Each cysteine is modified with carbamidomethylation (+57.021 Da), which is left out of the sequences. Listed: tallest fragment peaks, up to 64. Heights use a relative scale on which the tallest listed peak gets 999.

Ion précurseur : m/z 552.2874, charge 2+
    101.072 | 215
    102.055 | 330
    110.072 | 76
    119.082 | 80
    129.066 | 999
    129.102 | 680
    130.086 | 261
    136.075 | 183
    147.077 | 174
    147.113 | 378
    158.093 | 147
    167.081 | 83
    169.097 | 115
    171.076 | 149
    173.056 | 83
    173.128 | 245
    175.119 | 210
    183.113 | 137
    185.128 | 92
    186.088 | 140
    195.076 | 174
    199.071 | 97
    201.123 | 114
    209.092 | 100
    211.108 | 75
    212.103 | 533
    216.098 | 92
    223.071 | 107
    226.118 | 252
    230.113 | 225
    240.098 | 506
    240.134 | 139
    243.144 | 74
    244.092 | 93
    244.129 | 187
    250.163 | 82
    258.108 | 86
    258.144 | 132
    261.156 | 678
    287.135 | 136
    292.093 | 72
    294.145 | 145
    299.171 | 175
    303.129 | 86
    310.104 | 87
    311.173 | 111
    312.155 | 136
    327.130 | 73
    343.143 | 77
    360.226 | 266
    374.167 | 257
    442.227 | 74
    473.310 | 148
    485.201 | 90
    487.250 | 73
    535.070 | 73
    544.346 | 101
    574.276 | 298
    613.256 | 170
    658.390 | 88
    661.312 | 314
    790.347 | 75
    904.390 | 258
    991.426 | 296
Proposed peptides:
  EQSTNALVNK | 99%
Mods: none
Theoretical neutral mass: 1102.5619 Da
Intensity explained: 42%
Bonds covered: 7 of 9
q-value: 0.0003
Precursor neutral mass: 1102.560 Da
Residues whose order the peaks leave open: E1-Q2, S3-T4
Peak assignments: 147.113 [y1], 261.156 [y2], 360.226 [y3], 473.310 [y4], 544.346 [y5], 658.390 [y6], 258.108 [b2], 129.102 [y1-H2O], 130.086 [y1-NH3], 243.144 [y2-H2O], 244.129 [y2-NH3], 240.098 [b2-H2O], 327.130 [b3-H2O], 613.256 [b6-H2O], 102.055 [a1], 230.113 [a2], 287.135 [int TNA], 299.171 [int NAL], 303.129 [int STN], 374.167 [int STNA], 101.072 [Q immonium]

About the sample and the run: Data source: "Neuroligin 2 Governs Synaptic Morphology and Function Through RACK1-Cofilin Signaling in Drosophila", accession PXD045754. Material from Drosophila melanogaster was analysed. Recorded for this sample: extract: affinity pull-down. Protein digestion was performed with trypsin. Which instrument and fragmentation? Q Exactive and HCD.